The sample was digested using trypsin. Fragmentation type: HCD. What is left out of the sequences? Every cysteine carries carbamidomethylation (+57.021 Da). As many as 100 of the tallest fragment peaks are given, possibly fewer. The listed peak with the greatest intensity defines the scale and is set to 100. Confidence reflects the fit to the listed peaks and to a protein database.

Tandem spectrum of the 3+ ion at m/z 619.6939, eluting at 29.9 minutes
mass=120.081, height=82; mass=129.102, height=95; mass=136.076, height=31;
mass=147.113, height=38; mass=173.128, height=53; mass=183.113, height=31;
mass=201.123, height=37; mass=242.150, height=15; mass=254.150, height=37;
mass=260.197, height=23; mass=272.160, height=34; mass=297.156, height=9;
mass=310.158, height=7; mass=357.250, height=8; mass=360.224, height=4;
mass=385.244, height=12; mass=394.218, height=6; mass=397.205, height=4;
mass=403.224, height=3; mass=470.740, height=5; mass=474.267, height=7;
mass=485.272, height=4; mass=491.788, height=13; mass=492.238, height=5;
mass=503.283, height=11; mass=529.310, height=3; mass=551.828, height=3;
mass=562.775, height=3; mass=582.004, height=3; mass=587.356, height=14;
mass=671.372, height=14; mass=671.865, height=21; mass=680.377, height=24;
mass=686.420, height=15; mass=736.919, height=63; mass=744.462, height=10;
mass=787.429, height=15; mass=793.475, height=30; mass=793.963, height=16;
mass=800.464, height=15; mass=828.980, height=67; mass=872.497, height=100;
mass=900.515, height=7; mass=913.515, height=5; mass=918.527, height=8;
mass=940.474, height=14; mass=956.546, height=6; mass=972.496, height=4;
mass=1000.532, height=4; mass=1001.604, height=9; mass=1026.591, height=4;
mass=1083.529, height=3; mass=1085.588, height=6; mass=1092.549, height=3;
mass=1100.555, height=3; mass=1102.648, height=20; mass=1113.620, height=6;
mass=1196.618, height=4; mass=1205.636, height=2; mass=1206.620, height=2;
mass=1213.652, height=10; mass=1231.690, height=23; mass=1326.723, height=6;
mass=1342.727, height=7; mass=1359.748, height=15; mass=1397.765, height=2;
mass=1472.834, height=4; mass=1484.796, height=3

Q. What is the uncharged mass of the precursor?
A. 1856.060 Da, which is the difference m/z − 1.00728 multiplied by 3.

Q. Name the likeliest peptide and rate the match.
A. LSALLQETKELKNEIK
Reliability: high

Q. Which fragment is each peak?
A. 872.50: y15++ | 129.10: y1-H2O | 828.98: y14++ | 736.92: y12++ | 173.13: a2 | 147.11: y1 | 201.12: b2 | 254.15: b3-H2O | 272.16: b3 | 183.11: b2-H2O | 680.38: y11++ | 1231.69: y10 | 260.20: y2 | 671.87: y11-NH3++ | 1102.65: y9 | 242.15: int(LQ) | 1359.75: y11 | 671.37: y11-H2O++ | 385.24: b4 | 503.28: y4 | 744.46: y6 | 1001.60: y8 | 357.25: a4 | 1342.73: y11-NH3 | 1113.62: b10 | 1472.83: y12 | 485.27: y4-H2O | 551.83: y9++ | 529.31: y13+++ | 582.00: y15+++